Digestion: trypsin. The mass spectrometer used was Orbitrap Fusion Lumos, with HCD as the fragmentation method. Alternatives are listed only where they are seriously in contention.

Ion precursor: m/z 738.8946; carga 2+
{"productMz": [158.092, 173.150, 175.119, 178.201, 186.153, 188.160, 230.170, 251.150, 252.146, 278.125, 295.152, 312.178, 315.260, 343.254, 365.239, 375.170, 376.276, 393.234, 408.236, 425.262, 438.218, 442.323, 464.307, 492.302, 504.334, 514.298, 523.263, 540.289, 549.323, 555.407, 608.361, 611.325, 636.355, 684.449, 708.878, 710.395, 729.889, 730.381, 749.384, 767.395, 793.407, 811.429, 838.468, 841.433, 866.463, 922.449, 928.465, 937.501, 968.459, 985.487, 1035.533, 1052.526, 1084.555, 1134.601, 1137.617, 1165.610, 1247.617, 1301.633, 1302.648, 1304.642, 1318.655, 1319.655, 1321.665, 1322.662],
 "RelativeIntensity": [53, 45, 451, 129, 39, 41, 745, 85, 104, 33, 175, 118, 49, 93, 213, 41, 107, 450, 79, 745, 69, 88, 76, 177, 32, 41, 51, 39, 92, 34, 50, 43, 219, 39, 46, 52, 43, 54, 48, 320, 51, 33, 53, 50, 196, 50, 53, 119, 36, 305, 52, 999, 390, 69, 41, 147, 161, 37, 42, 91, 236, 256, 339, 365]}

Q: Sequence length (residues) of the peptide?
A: It has 11 residues.

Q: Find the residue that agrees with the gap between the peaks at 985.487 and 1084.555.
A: The difference is 99.068, which corresponds to valine (V), residue mass 99.068.

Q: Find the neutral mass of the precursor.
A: The neutral mass is 1475.775 Da, from (m/z − 1.00728) × 2.

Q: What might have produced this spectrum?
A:
  [+229.1629]-YVGSMVADIHR, 99%

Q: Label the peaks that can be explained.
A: 175.119: y1; 312.178: y2; 425.262: y3; 540.289: y4; 611.325: y5; 710.395: y6; 841.433: y7; 928.465: y8; 985.487: y9; 1084.555: y10; 393.234: b1; 492.302: b2; 549.323: b3; 636.355: b4; 767.395: b5; 866.463: b6; 937.501: b7; 1052.526: b8; 1165.610: b9; 158.092: y1-17; 295.152: y2-17; 408.236: y3-17; 523.263: y4-17; 968.459: y9-17; 749.384: b5-18; 365.239: a1; 464.307: a2; 608.361: a4; 838.468: a6; 1137.617: a9; 729.889: precursor-18^2+; 730.381: precursor-17^2+; 251.150: IH internal; 375.170: VGSM internal; 230.170: whole tag